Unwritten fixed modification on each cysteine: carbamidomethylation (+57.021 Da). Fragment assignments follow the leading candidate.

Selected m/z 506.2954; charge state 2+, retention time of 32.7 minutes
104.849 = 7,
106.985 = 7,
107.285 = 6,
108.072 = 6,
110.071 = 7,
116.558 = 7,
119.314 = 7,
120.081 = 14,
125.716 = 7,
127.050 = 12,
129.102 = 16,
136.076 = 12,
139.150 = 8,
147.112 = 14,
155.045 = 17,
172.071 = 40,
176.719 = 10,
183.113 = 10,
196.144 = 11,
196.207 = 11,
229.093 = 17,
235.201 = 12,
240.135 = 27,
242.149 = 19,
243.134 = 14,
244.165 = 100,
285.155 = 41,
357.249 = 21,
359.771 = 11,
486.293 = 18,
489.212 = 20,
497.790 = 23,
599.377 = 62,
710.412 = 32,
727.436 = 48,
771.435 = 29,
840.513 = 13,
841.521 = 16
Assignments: 129.102 = y1-H2O+, 147.112 = y1+, 155.045 = b2-NH3+, 172.071 = b2+, 242.149 = LQ internal, 243.134 = LE internal, 244.165 = y2+, 285.155 = b3+, 357.249 = y3+, 486.293 = y4+, 599.377 = y5+, 710.412 = y6-NH3+, 727.436 = y6+, 840.513 = y7+
Top hit: GNLQLELPK
Est. probability: 0.99
Modifications: none; Precursor mass error: +0.2 ppm; Intensity explained: 60%; Cleavages seen: 7 of 8; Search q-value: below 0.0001; Protein match: Candidate deacetylase Carbohydrate esterase family 14 (Fjoh_2961, A5FFN5); Organism: Flavobacterium johnsoniae; Residues whose order the peaks leave open: G1-N2

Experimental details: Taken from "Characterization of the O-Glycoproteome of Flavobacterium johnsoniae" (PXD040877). This one is from Flavobacterium johnsoniae UW101. Conditions of this sample: strain: UW101; extract: SDS-PAGE gel bands, trypsin digest. The protein sample was treated with trypsin for digestion. MS used: Orbitrap Fusion Lumos.